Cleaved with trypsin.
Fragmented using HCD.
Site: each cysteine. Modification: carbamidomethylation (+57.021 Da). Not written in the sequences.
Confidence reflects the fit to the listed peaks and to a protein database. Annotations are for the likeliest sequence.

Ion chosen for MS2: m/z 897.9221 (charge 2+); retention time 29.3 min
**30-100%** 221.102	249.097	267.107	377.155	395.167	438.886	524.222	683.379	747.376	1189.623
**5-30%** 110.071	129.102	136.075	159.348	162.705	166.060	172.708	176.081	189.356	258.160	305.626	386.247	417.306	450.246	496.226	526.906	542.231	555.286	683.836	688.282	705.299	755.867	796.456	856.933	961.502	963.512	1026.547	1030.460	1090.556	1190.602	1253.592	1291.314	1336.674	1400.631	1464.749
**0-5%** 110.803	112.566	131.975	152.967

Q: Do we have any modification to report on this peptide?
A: Yes. Present: oxidation on M12.

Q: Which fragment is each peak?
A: 450.246 y3 +M[Oxidation]RK, 747.376 y6 +PAE, 961.502 y8 +TL, 1090.556 y9 +E, 1253.592 y10 +Y, 267.107 b2 +EH, 395.167 b3 +Q, 542.231 b4 +F, 705.299 b5 +Y, 129.102 y1-H2O, 386.247 y3-CH4SO, 683.379 y6-CH4SO, 1026.547 y9-CH4SO, 1336.674 y11-CH4SO, 1464.749 y12-CH4SO, 755.867 y12-H2O++, 249.097 b2-H2O, 377.155 b3-H2O, 524.222 b4-H2O, 688.282 b5-NH3, 1030.460 b8-H2O, 110.071 imm(H), 136.075 imm(Y)

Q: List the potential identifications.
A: EHQFYETLPAEM[Oxidation]RK
Conf.: almost certain, 99%

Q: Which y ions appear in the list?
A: y3, y6, y8, y9 and y10.